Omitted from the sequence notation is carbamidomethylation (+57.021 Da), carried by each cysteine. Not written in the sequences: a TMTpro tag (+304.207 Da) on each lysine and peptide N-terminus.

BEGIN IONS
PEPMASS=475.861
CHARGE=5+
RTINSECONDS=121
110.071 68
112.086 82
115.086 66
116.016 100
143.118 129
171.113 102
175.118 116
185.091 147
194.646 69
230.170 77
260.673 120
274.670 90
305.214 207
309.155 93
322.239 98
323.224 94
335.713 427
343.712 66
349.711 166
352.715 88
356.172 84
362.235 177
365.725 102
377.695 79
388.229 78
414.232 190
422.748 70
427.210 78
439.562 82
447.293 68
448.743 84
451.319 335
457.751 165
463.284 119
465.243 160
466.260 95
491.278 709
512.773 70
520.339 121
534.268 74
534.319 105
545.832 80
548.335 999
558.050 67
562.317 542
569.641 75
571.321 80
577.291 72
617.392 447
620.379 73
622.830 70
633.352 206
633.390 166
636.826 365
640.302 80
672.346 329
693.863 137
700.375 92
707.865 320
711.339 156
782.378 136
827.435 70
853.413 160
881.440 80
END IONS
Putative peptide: GEAAAERPGEAAVASSPS(-h2o)K (prob. 0.90)
Modifications: dehydration on S18
Backbone bonds with an ion: 11 of 18
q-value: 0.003
Protein match: Myristoylated alanine-rich C-kinase substrate (MARCKS, P29966)
Protein's organism: Homo sapiens
Precursor neutral mass: 2374.269 Da
Peak assignments:
| m/z | ion |
|---|---|
| 451.319 | y_1 |
| 520.339 | y_2 |
| 260.673 | y_2²⁺ |
| 617.392 | y_3 |
| 352.715 | y_4²⁺ |
| 362.235 | b_1 |
| 491.278 | b_2 |
| 562.317 | b_3 |
| 633.352 | b_4 |
| 636.826 | b_10²⁺ |
| 672.346 | b_11²⁺ |
| 707.865 | b_12²⁺ |
| 343.712 | y_4-H2O²⁺ |
| 422.748 | y_6-H2O²⁺ |
| 827.435 | b_15-H2O²⁺ |
| 463.284 | a_2 |
| 534.319 | a_3 |
| 143.118 | int. AV-CO |
| 171.113 | int. AV |
| 185.091 | int. SP |
| 112.086 | imm. R-NH3 |
| 305.214 | intact tag |

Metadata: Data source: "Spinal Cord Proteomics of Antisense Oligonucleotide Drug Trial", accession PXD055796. Sample source (organism): Homo sapiens. Experimental condition: run type: fraction series; material: spinal cord tissue; extract: high-pH reversed-phase peptide fraction; fraction: 58. Digestion of the proteins employed trypsin. Recorded with HCD fragmentation (instrument: Orbitrap Astral).